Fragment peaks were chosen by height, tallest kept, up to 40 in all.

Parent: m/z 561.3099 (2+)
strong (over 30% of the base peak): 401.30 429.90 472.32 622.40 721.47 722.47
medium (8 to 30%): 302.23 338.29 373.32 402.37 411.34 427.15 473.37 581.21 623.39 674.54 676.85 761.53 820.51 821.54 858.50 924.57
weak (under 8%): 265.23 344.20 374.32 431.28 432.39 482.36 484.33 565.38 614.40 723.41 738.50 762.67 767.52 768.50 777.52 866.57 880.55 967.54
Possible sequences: {"GPFVVGNIYR": "99%"}
PTMs: none; Monoisotopic mass: 1120.6029 Da; Bond coverage: 6 of 9; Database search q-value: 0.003; Taxon: Bdellovibrio bacteriovorus; Observed mass: 1120.605 Da; Order not fixed by the main ion series: G1-P2, N7-I8, Y9-R10
Explained peaks:
302.23 → b3+
338.29 → y2+
373.32 → a4+
401.30 → b4+
402.37 → b4+ isotope
472.32 → a5+
482.36 → b5-H2O+
484.33 → y8++
565.38 → y4+
622.40 → y5+
623.39 → y5+ isotope
721.47 → y6+
722.47 → y6+ isotope
767.52 → b8-NH3+
820.51 → y7+
821.54 → y7+ isotope
967.54 → y8+

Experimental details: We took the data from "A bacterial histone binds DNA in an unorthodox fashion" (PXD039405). Sample conditions: organism: Bdellovibrio bacteriovorus; material: cells; extract: sucrose gradient top fraction (soluble cytosolic proteins); method: LTQ Orbitrap Velos, CID, 120 min stepped gradient. Digestion enzyme: trypsin. Ion dissociation was performed by CID. The fragment scans are low resolution (about ±0.5 m/z).